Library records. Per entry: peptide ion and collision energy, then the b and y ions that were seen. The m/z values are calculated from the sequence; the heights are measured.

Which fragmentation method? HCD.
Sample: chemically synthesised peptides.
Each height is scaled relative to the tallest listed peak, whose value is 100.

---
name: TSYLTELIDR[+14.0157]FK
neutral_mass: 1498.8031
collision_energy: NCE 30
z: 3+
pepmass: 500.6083
data:
  - [147.113, 5, "y1"]
  - [189.087, 49, "b2"]
  - [232.653, 2, "y3(2+)"]
  - [294.181, 8, "y2"]
  - [346.708, 9, "y5(2+)"]
  - [352.150, 5, "b3"]
  - [403.250, 14, "y6(2+)"]
  - [464.298, 28, "y3"]
  - [465.234, 4, "b4"]
  - [467.771, 21, "y7(2+)"]
  - [518.295, 100, "y8(2+)"]
  - [574.837, 89, "y9(2+)"]
  - [579.325, 59, "y4"]
  - [656.369, 90, "y10(2+)"]
  - [692.409, 87, "y5"]
  - [699.885, 52, "y11(2+)"]
  - [805.493, 68, "y6"]
  - [934.536, 51, "y7"]
  - [1035.583, 90, "y8"]
  - [1148.667, 13, "y9"]

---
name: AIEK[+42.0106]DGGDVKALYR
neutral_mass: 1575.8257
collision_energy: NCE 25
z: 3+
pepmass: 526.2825
data:
  - [185.128, 14, "b2"]
  - [300.155, 2, "b5(2+)"]
  - [314.171, 2, "b3"]
  - [375.237, 9, "y6(2+)"]
  - [461.261, 1, "y8(2+)"]
  - [484.277, 2, "b4"]
  - [489.772, 6, "y9(2+)"]
  - [522.303, 4, "y4"]
  - [547.285, 24, "y10(2+)"]
  - [632.338, 29, "y11(2+)"]
  - [650.398, 1, "y5"]
  - [696.859, 100, "y12(2+)"]
  - [749.467, 2, "y6"]
  - [753.402, 2, "y13(2+)"]
  - [828.373, 2, "b8"]
  - [978.537, 2, "y9"]
  - [1093.564, 3, "y10"]

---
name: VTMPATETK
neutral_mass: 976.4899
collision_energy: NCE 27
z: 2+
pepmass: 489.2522
data:
  - [147.113, 7, "y1"]
  - [201.123, 23, "b2"]
  - [248.160, 3, "y2"]
  - [323.674, 17, "y6(2+)"]
  - [377.203, 1, "y3"]
  - [389.194, 22, "y7(2+)"]
  - [478.251, 3, "y4"]
  - [549.288, 4, "y5"]
  - [646.341, 100, "y6"]
  - [777.381, 45, "y7"]
  - [878.429, 19, "y8"]